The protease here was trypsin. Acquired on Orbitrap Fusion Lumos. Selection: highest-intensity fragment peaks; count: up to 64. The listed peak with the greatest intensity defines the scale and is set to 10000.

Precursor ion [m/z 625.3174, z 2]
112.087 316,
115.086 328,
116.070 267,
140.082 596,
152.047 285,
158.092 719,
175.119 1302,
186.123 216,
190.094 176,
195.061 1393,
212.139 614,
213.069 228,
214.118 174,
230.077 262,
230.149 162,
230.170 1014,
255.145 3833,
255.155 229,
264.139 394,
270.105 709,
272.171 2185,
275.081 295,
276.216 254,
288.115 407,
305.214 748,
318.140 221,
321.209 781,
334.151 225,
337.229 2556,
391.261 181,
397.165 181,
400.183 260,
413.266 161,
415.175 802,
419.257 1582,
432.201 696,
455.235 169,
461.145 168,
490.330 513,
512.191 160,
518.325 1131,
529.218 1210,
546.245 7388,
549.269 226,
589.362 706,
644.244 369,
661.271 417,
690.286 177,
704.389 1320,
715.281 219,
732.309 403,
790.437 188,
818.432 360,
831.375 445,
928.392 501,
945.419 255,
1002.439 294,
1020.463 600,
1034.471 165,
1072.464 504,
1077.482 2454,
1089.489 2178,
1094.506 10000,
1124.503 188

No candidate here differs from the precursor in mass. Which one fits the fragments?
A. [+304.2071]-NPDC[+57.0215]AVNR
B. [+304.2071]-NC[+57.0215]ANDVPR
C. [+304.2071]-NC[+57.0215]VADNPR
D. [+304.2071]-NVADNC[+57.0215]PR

Chosen: D ([+304.2071]-NVADNC[+57.0215]PR). b and y ions matched to peaks: 3 for A, 4 for B, 4 for C and 12 for D.

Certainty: 99%
Fragment assignments: 112.087 immonium R-NH3; 158.092 y1-NH3; 175.119 y1; 230.077 int. DN; 255.145 y2-NH3; 272.171 y2; 275.081 int. NC[+57.0215]; 305.214 whole tag; 391.261 a1; 400.183 int. VADN; 415.175 y3-NH3; 419.257 b1; 432.201 y3; 461.145 int. ADNC[+57.0215]; 490.330 a2; 518.325 b2; 529.218 y4-NH3; 546.245 y4; 589.362 b3; 644.244 y5-NH3; 661.271 y5; 704.389 b4; 715.281 y6-NH3; 732.309 y6; 790.437 a5; 818.432 b5; 831.375 y7